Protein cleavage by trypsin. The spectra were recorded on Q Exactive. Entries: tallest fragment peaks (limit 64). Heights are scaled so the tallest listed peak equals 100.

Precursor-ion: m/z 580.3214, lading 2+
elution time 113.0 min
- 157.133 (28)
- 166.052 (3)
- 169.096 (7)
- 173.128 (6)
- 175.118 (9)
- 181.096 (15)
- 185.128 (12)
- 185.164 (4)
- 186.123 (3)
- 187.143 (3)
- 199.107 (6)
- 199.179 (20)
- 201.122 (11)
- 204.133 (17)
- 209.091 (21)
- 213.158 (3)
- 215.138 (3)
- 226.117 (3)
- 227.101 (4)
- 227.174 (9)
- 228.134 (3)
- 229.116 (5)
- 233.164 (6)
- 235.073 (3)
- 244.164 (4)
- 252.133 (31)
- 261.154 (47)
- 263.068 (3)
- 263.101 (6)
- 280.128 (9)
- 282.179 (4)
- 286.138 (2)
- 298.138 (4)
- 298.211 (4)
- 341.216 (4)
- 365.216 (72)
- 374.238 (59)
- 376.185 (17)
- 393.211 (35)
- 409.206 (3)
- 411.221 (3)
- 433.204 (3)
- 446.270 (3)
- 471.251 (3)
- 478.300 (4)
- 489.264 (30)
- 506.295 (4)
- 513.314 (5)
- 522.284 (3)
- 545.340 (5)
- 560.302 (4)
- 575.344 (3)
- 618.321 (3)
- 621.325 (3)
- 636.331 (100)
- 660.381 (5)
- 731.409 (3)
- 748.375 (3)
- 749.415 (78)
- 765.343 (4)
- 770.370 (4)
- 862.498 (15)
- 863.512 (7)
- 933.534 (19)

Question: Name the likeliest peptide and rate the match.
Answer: {"EPALIFDLGGK": "high, 99%"}

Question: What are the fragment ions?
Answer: {"636.331": "y6", "749.415": "y7", "374.238": "y4", "261.154": "y3", "393.211": "b4-18", "489.264": "y5", "157.133": "AL-28 internal", "209.091": "b2-18", "199.179": "LI-28 internal", "933.534": "y9", "204.133": "y2", "376.185": "IFD internal", "862.498": "y8", "185.128": "AL internal", "201.122": "DL-28 internal", "280.128": "b3-18", "227.174": "LI internal", "169.096": "PA internal", "199.107": "a2", "263.101": "FD internal", "229.116": "DL internal", "506.295": "b5-18", "227.101": "b2", "298.211": "ALI internal", "298.138": "b3", "282.179": "PAL internal", "411.221": "b4", "618.321": "y6-18", "186.123": "y2-18", "433.204": "FDLG internal", "731.409": "y7-18", "471.251": "y5-18", "228.134": "LGG internal", "286.138": "DLG internal"}

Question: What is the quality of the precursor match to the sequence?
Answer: We calculate m/z 580.3215, so the error is -0.2 ppm.